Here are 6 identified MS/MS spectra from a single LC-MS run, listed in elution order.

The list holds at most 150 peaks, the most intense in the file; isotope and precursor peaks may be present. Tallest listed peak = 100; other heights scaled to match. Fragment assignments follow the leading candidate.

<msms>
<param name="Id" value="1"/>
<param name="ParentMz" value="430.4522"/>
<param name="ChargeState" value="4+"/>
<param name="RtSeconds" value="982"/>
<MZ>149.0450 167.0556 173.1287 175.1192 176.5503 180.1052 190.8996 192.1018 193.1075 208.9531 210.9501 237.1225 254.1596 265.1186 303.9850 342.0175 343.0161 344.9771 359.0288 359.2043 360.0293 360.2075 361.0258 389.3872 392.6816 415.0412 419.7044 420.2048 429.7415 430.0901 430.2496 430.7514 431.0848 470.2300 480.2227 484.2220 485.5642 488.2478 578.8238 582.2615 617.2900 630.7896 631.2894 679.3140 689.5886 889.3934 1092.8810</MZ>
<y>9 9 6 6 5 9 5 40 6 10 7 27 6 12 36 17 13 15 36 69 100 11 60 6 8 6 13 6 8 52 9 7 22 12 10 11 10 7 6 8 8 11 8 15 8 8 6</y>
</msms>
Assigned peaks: y3(2+) at 180.11; a2 at 237.12; b2 at 265.12; y3 at 359.20; y3+i at 360.21; y7-H2O(2+) at 392.68; y4-H2O at 470.23; y13(3+) at 485.56; y4 at 488.25; y10(2+) at 582.26; y5 at 617.29; y11(2+) at 630.79; y11(2+)+i at 631.29; y12(2+) at 679.31; y8 at 889.39
Match: YTPPPHHSGQEEPRS - firm, 99%

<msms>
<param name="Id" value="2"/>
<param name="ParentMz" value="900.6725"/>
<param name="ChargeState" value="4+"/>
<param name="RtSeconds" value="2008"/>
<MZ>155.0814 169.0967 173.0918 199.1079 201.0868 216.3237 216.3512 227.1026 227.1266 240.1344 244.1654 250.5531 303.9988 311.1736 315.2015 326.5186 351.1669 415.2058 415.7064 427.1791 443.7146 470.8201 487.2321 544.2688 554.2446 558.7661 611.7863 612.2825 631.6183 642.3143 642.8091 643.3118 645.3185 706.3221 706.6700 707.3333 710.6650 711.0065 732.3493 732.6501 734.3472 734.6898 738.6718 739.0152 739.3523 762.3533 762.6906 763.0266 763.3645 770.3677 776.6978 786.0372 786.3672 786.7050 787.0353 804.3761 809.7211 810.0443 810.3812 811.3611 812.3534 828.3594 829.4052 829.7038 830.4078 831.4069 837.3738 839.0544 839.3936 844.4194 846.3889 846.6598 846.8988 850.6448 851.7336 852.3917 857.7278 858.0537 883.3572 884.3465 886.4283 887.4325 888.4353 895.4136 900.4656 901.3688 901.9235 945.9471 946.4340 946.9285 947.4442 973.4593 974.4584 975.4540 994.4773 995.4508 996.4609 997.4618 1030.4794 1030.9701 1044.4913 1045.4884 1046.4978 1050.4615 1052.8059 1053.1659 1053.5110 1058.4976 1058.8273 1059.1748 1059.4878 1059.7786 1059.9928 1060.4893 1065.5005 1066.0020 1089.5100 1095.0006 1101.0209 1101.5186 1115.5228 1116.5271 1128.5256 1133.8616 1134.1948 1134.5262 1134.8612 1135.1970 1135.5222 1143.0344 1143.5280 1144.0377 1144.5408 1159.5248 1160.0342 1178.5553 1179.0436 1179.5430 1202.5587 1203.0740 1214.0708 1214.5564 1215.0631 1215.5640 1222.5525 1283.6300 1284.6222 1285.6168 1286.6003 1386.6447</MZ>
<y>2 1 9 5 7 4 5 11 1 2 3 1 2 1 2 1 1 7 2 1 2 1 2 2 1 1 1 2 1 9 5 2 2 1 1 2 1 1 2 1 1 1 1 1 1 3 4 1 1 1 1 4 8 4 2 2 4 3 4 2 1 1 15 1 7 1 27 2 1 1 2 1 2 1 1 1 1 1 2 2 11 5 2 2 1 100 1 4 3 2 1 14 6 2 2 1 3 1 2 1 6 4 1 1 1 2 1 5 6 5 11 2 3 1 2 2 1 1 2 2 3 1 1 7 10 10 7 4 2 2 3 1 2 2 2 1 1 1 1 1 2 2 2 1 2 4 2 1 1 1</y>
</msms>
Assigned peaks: internal GP at 155.08; internal PA at 169.10; a2 at 173.09; internal PT at 199.11; b2 at 201.09; internal EP at 227.10; internal PAA at 240.13; y2 at 244.17; y3 at 315.20; y9(2+) at 415.21; y9(2+)+i at 415.71; b4 at 427.18; y10(2+) at 443.71; y11(2+) at 487.23; y6 at 544.27; internal PEPTE at 554.24; y15(2+) at 642.31; y7 at 645.32; y8 at 732.35; y17-NH3(2+) at 762.35; y9 at 829.41; y9+i at 830.41; y9+2i at 831.41; y35(4+) at 850.64; y10 at 886.43; y10+i at 887.43; y10+2i at 888.44; y11 at 973.46; y11+i at 974.46; y11+2i at 975.45; b20(2+) at 1030.48; y12 at 1044.49; y12+i at 1045.49; y12+2i at 1046.50; y33(3+) at 1058.50; y33(3+)+i at 1058.83; y23(2+) at 1089.51; y13 at 1115.52; y13+i at 1116.53; y35(3+) at 1133.86; y35(3+)+i at 1134.19; y35(3+)+2i at 1134.53; y35(3+)+3i at 1134.86; y25(2+) at 1202.56; y15 at 1283.63; y15+i at 1284.62; y15+2i at 1285.62; y27-NH3(2+) at 1286.60; y29-NH3(2+) at 1386.64
Match: AEPEPTEGAEGKPEPPKDAEQEPAAASGPSTGGDAPK - good, 90%

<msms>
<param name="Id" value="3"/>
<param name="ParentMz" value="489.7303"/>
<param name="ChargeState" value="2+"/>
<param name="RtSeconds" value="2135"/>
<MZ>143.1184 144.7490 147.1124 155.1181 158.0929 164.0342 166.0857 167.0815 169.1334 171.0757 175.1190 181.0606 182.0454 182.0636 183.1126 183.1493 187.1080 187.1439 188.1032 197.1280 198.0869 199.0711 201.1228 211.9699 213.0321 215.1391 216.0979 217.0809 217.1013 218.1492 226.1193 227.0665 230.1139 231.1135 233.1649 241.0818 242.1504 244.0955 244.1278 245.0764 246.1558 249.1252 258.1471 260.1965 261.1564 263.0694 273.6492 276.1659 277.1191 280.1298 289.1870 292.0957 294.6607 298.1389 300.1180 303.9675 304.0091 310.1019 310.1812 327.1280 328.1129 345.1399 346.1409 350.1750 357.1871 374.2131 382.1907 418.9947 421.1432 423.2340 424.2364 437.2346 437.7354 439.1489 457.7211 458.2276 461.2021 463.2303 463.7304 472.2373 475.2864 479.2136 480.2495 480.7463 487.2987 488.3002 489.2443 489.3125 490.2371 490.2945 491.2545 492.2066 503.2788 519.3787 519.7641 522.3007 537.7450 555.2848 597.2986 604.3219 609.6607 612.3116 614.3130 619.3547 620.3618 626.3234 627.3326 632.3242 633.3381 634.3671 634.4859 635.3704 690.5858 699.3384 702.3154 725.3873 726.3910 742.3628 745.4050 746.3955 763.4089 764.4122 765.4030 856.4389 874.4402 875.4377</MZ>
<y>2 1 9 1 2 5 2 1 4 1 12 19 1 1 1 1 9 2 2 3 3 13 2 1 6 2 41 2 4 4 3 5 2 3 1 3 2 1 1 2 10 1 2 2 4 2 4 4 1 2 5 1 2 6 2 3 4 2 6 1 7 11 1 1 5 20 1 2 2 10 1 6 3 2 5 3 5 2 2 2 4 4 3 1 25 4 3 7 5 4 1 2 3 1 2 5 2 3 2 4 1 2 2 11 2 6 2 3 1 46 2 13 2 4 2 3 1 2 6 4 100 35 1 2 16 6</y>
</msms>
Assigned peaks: y1-NH3 at 158.09; y1 at 175.12; a2 at 217.08; b2-H2O at 227.07; b2 at 245.08; y2 at 276.17; y5(2+) at 310.18; y3 at 423.23; y3+i at 424.24; b4-H2O at 439.15; y4 at 522.30; y5 at 619.35; y5+i at 620.36
Match: EDDPVFTR - good, 90%
Probably mixed in: SQEFLQAR (2+, m/z 489.75): b2 at 216.10; y2 at 246.16; b3 at 345.14; y3 at 374.21; y4 at 487.30; b4 at 492.21; y5 at 634.37; y6 at 763.41

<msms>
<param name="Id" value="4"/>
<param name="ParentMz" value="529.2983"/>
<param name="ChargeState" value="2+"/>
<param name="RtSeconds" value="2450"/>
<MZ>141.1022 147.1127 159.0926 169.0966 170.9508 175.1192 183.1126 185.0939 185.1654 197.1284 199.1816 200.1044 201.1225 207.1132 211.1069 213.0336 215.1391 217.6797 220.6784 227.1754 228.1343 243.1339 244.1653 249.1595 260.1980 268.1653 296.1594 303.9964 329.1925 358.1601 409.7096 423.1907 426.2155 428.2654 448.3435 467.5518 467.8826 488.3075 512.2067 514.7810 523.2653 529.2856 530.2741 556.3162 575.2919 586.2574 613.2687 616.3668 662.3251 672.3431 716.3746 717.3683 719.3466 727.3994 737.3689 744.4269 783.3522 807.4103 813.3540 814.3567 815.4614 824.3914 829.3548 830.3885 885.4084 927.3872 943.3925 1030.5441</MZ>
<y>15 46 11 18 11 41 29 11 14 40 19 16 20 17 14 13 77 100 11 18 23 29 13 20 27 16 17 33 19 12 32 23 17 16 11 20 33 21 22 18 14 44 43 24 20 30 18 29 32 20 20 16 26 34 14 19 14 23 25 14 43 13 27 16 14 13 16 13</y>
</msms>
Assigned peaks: y1 at 147.11; a2 at 215.14; b2 at 243.13; y2 at 260.20; b3-H2O at 296.16; y4 at 488.31; y5 at 616.37; y6-NH3 at 727.40; y6 at 744.43; y7 at 815.46
Match: ELAQQVELK - firm, 99%
Probably mixed in: HQAFEAELSANQSR (3+, m/z 529.92): y1 at 175.12; y5 at 575.29; b5 at 613.27; y6 at 662.33; b7 at 813.35

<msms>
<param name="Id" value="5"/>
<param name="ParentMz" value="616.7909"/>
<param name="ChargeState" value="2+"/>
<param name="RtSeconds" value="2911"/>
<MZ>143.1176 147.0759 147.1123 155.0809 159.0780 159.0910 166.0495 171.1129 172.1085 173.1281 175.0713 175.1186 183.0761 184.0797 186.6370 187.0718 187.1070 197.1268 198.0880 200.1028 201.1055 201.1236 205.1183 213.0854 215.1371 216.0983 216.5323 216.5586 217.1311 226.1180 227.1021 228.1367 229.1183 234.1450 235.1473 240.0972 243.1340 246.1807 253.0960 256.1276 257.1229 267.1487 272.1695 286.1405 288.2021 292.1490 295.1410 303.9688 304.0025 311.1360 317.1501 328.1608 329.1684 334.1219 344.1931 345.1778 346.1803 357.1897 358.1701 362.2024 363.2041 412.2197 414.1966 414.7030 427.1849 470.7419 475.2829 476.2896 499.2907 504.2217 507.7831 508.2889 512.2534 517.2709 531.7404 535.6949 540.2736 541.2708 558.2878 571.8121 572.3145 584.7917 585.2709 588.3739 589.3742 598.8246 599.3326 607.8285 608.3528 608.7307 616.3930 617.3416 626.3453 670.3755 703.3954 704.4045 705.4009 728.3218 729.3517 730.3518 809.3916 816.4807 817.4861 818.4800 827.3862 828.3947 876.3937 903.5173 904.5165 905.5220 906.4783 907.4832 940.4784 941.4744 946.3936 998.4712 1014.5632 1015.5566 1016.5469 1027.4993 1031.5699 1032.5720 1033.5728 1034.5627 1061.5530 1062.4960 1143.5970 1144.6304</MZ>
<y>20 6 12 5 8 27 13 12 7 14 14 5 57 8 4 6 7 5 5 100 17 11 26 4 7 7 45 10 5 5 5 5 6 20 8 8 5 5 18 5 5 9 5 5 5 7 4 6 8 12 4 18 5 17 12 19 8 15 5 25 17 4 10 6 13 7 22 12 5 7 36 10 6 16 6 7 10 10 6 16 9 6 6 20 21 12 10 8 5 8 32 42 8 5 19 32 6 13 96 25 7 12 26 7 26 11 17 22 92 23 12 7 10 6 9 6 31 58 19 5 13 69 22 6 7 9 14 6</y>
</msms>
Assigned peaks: a2 at 143.12; imm. W at 159.09; b2 at 171.11; y1 at 175.12; b3 at 357.19; b4 at 504.22; y4 at 517.27; y8(2+) at 531.74; prec-CH4SO(2+) at 584.79; y6 at 729.35; y6+i at 730.35; y7 at 876.39; y8-CH4SO at 998.47
Match: AVWM(+15.99)PDVENR - good, 90%
Probably mixed in: AQQSLDLIQSK (2+, m/z 615.84): y1 at 147.11; b2 at 200.10; y2 at 234.15; b3 at 328.16; y3 at 362.20; y4 at 475.28; y5 at 588.37; y6 at 703.40; y7 at 816.48; y8 at 903.52; y9 at 1031.57

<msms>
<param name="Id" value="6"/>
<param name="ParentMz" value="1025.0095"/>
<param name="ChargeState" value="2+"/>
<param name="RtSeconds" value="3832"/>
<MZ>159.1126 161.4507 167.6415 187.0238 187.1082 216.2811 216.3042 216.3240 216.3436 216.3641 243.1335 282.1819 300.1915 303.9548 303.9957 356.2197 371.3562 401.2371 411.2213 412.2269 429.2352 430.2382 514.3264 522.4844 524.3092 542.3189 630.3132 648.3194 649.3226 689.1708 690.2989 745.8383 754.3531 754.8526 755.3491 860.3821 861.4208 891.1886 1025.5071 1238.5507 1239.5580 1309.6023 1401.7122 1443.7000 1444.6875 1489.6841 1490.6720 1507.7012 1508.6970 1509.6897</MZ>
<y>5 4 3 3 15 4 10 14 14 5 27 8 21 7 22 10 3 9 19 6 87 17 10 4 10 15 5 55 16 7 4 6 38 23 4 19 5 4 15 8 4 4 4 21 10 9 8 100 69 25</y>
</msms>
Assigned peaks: a2 at 159.11; b2 at 187.11; internal IE at 243.13; b3-H2O at 282.18; b3 at 300.19; internal IEI at 356.22; a4 at 401.24; b4-H2O at 411.22; b4-H2O+i at 412.23; b4 at 429.24; b4+i at 430.24; a5 at 514.33; b5-H2O at 524.31; b5 at 542.32; y6-H2O at 630.31; y6 at 648.32; y6+i at 649.32; y14-NH3(2+) at 745.84; y14(2+) at 754.35; y14(2+)+i at 754.85; y14(2+)+2i at 755.35; y8 at 861.42; y11 at 1238.55; y11+i at 1239.56; y12 at 1309.60; b13 at 1401.71; y14-CH4SO at 1443.70; y14-H2O at 1489.68; y14 at 1507.70; y14+i at 1508.70; y14+2i at 1509.69
Match: SVIEIPTATM(+15.99)ENVPSTESK - good, 90%

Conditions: Source species: Bos taurus. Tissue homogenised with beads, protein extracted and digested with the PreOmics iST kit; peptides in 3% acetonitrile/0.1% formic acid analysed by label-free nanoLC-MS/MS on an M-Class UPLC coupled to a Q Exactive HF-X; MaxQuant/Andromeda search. The sample: material: hypothalamic arcuate nucleus. Proteolysis: trypsin. Fragmentation was carried out by HCD.